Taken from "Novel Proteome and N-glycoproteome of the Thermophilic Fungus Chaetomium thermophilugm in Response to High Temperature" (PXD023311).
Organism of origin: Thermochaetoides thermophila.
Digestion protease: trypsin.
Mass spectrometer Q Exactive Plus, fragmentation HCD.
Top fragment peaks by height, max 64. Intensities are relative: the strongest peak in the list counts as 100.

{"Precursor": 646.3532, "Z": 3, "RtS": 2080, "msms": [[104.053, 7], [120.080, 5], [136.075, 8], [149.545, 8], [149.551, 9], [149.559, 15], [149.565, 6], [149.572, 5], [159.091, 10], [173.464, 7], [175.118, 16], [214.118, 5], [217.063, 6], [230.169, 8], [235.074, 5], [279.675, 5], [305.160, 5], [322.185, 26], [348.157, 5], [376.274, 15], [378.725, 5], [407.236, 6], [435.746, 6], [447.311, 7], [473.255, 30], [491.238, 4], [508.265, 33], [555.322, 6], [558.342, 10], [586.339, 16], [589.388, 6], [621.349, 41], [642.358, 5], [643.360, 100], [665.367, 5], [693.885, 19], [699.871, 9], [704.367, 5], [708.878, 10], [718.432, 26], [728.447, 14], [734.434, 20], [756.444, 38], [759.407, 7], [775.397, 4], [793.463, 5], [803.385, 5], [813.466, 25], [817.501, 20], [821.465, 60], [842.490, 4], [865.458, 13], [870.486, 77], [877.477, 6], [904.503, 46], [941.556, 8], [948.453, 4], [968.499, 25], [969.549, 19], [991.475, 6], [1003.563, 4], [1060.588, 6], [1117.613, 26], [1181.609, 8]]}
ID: [TMT6plex]-ENIGIGGVM[Oxidation]SLLWFR
Confidence: secure, 99%
Mods: a TMT 6/10/11-plex tag on the N-terminus and oxidation on M9; Molecular formula: C86[13C]4H142N21[15N]O23S; Calculated mass: 1936.0443 Da; Explained intensity: 73%; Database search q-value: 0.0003; Protein: ATP citrate synthase (CTHT_0015950, G0S246); Residues: 410-424; Order taken from the database: E1-N2
Marked peaks:
104.053,immonium M
120.080,immonium F
159.091,immonium W
175.118,y1
214.118,int(GGV)
217.063,int(M[Oxidation]S-18)
230.169,whole tag
235.074,int(M[Oxidation]S)
305.160,y2-17
322.185,y2
348.157,int(M[Oxidation]SL)
473.255,b2
491.238,y3-17
508.265,y3
558.342,a3
586.339,b3
621.349,y4
643.360,b4
728.447,a5
734.434,y5
756.444,b5
813.466,b6
821.465,y6
842.490,a7
870.486,b7
904.503,y7-64
941.556,a8
968.499,y7
969.549,b8
1060.588,y9-64
1117.613,y10-64
1181.609,y10